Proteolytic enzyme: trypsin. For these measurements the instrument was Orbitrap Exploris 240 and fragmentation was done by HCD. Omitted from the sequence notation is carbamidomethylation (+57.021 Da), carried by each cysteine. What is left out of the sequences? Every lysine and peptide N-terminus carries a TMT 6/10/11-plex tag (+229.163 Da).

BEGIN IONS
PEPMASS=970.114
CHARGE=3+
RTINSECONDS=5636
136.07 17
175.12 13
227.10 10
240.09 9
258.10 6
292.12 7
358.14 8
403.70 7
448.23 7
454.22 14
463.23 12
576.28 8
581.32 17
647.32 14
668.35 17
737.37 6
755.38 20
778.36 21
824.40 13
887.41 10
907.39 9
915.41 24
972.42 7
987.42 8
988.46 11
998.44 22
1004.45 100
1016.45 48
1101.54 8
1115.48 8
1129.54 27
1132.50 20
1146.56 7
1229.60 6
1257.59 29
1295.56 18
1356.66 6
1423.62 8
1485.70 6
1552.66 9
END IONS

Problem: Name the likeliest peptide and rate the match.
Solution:
* FGFSSCTLQVEQYQPEMAQCLR - 99%

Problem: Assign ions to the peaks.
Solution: imm. Y (136.07), y_1 (175.12), int(PE) (227.10), int(EQ-H2O) (240.09), int(EQ) (258.10), int(QY) (292.12), int(PEM) (358.14), y_3 (448.23), y_4 (576.28), b_3 (581.32), y_5 (647.32), b_4 (668.35), b_5-H2O (737.37), b_5 (755.38), y_6 (778.36), a_6 (887.41), y_7 (907.39), b_6 (915.41), y_8-NH3 (987.42), y_16-H2O++ (988.46), b_7-H2O (998.44), y_8 (1004.45), b_7 (1016.45), a_8 (1101.54), y_9-NH3 (1115.48), b_8 (1129.54), y_9 (1132.50), a_9 (1229.60), b_9 (1257.59), y_10 (1295.56), b_10 (1356.66), y_11 (1423.62), b_11 (1485.70), y_12 (1552.66)

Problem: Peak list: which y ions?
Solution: y1, y3, y4, y5, y6, y7, y8, y9, y10, y11 and y12.

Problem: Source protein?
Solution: Probable proton-coupled zinc antiporter SLC30A3 (Slc30a3, P97441), residues 360 to 381.